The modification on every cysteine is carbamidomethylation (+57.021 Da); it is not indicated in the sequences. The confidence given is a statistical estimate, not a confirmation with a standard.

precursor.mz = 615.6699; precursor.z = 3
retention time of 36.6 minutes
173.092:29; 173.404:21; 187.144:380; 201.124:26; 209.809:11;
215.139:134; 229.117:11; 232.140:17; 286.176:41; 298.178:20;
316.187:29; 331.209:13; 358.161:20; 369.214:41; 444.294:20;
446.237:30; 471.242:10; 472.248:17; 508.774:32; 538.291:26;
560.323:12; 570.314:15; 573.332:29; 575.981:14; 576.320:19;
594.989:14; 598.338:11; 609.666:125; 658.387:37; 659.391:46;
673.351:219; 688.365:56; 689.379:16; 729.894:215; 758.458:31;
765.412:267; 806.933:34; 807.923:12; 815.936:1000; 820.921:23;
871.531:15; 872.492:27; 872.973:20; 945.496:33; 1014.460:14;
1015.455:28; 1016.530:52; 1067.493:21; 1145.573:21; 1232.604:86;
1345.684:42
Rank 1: TLTALLSEAEKDEIVGR
Assignment confidence: 99%
Modifications: none; Chemical formula: C79H137N21O29; Calculated mass: 1843.9891 Da; Mass error: -0.7 ppm; Share of listed intensity explained: 87%; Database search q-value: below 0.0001; Source protein: Integration host factor-like helix-two turn-helix domain-containing protein (FEAC_19520, A0A0D8FVS0); Taxon: Ferrimicrobium acidiphilum; Cleavage: one end was not made by the enzyme
Matched peaks: 173.092 TA internal, 187.144 a2, 201.124 LS internal, 215.139 b2, 232.140 y2, 286.176 LTA internal, 298.178 b3-H2O, 316.187 b3, 331.209 y3, 358.161 DEI internal, 369.214 b4-H2O, 444.294 y4, 508.774 y9 2+, 570.314 b11-H2O 2+, 573.332 y5, 609.666 parent-H2O 3+, 673.351 y12 2+, 688.365 y6, 729.894 y13 2+, 765.412 y14 2+, 806.933 y15-H2O 2+, 815.936 y15 2+, 872.492 y16 2+, 945.496 y8, 1016.530 y9, 1145.573 y10, 1232.604 y11, 1345.684 y12

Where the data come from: Sample from Ferrimicrobium acidiphilum DSM 19497. Sample conditions: strain: DSM 19497; material: cells. The digestion used trypsin. Mass spectrometer Orbitrap Fusion, fragmentation HCD.